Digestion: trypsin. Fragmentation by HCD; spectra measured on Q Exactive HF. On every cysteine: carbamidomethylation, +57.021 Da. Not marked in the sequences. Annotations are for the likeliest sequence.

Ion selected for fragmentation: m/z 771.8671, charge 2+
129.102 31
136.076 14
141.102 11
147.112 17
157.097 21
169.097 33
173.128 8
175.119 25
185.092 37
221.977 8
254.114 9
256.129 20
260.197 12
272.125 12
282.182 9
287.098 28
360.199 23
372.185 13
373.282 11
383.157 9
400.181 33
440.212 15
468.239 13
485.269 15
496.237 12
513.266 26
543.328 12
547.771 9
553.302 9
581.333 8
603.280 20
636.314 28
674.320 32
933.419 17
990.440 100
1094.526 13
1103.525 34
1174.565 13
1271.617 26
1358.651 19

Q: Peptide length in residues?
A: 16 amino acid residues.

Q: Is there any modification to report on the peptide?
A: None.

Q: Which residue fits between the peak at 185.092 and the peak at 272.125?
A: With a residue mass of 87.032, serine (S) matches the gap of 87.033.

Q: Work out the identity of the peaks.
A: 141.10 -> int(PA-CO); 157.10 -> a(2)+; 169.10 -> int(PA); 175.12 -> y(1)+; 185.09 -> b(2)+; 254.11 -> b(3)-H2O+; 256.13 -> int(SPA); 272.13 -> b(3)+; 282.18 -> int(PAI); 360.20 -> y(3)+; 440.21 -> b(5)+; 553.30 -> b(6)+; 603.28 -> y(6)+; 636.31 -> y(13)++; 674.32 -> y(7)+; 933.42 -> y(9)+; 990.44 -> y(10)+; 1103.53 -> y(11)+; 1174.57 -> y(12)+; 1271.62 -> y(13)+; 1358.65 -> y(14)+

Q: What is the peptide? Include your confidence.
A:
* SPSPAIGCVAGADANR 99%

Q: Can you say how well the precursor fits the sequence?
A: Theory gives m/z 771.8701; the error is then -3.9 ppm.

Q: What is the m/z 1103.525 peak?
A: The peak at m/z 1103.525 belongs to y(11)+, i.e. the last 11 residues (IGCVAGADANR), charge 1+.

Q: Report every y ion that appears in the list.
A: y1, y3, y6, y7, y9, y10, y11, y12, y13 and y14.